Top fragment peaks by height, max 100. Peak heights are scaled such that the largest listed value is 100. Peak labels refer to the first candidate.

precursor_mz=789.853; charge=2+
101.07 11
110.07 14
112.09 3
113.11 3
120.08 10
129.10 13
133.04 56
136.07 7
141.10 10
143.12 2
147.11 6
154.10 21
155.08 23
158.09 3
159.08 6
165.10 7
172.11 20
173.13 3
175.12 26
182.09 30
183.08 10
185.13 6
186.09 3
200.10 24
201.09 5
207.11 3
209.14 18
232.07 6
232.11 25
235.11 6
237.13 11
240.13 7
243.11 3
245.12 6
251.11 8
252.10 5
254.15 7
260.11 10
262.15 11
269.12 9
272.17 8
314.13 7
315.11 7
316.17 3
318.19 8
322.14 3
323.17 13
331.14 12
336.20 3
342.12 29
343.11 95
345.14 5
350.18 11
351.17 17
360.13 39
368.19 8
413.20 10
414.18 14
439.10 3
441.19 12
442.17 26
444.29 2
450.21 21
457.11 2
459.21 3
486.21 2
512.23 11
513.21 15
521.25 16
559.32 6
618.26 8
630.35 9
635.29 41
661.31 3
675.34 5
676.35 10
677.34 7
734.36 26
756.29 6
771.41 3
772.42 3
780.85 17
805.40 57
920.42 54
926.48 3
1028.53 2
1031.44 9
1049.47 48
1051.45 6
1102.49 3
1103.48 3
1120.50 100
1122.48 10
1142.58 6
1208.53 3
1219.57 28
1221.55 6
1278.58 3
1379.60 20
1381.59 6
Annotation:
175.12: y(1) +R
262.15: y(2) +S
450.21: y(4) +GM
521.25: y(5) +A
635.29: y(6) +N
734.36: y(7) +V
805.40: y(8) +A
920.42: y(9) +D
1049.47: y(10) +E
1120.50: y(11) +A
1219.57: y(12) +V
1379.60: y(13) +C[Carbamidomethyl]
200.10: b(2) +QA
360.13: b(3) +C[Carbamidomethyl]
158.09: y(1)-NH3
245.12: y(2)-NH3
618.26: y(6)-NH3
1031.44: y(10)-H2O
1102.49: y(11)-H2O
1103.48: y(11)-NH3
182.09: b(2)-H2O
183.08: b(2)-NH3
342.12: b(3)-H2O
343.11: b(3)-NH3
441.19: b(4)-H2O
442.17: b(4)-NH3
512.23: b(5)-H2O
513.21: b(5)-NH3
756.29: b(7)-H2O
101.07: a(1)
172.11: a(2)
780.85: precursor-H2O++
186.09: NA internal
201.09: AE internal
232.07: AC[Carbamidomethyl] internal
232.11: C[Carbamidomethyl]V-CO internal
243.11: NAG internal
260.11: C[Carbamidomethyl]V internal
331.14: AC[Carbamidomethyl]V internal
112.09: R-NH3 immonium
133.04: C(cam) immonium
Proposed peptides:
1. QAC[Carbamidomethyl]VAEDAVNAGMSR	99%
Calculated mass: 1577.6926 Da
From protein: MICOS complex subunit (NCU02064, Q7SEZ9)
Taxon: Neurospora crassa
Residues the ladder does not order: Q1-A2, G12-M13

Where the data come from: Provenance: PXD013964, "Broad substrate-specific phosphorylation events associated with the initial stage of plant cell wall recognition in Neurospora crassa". Sample species: Neurospora crassa. Sample conditions: strain: FGSC 2489; genotype: wild type; medium: Vogel's salts, pre-grown on 2% sucrose; treatment: glucomannodextrins; dose: 2 mM; time: 2 minute. Protease: trypsin. The instrument in this experiment was Q Exactive.